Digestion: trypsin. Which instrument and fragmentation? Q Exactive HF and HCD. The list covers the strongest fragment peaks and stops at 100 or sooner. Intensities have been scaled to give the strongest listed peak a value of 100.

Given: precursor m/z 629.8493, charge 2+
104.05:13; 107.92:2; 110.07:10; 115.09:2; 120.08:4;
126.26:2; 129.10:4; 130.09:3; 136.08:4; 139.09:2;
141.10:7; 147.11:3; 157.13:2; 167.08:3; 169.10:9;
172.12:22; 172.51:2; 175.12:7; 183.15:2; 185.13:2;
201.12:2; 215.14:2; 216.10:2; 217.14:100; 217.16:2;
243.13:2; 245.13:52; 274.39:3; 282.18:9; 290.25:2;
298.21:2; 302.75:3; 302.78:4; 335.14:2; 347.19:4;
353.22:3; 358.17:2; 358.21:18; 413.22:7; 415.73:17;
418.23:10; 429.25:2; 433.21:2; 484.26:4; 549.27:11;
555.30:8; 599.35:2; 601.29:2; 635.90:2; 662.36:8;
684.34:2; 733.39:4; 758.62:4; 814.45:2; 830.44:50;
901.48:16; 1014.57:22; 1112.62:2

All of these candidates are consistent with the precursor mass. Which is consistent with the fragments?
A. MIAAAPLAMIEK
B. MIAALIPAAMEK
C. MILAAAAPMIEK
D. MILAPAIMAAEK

D, namely MILAPAIMAAEK.

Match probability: 99%
Peak identities:
- immonium M, 104.05
- y1-H2O, 129.10
- y1-NH3, 130.09
- int(AP-CO), 141.10
- y1, 147.11
- int(LA-CO), 157.13
- int(AP), 169.10
- int(LA), 185.13
- a2, 217.14
- b2, 245.13
- int(LAP), 282.18
- int(ILA), 298.21
- y3, 347.19
- int(LAPA), 353.22
- b3, 358.21
- int(PAIM), 413.22
- y8^2+, 415.73
- y4, 418.23
- b4, 429.25
- y5, 549.27
- int(PAIMAA), 555.30
- y6, 662.36
- y7, 733.39
- y8, 830.44
- y9, 901.48
- y10, 1014.57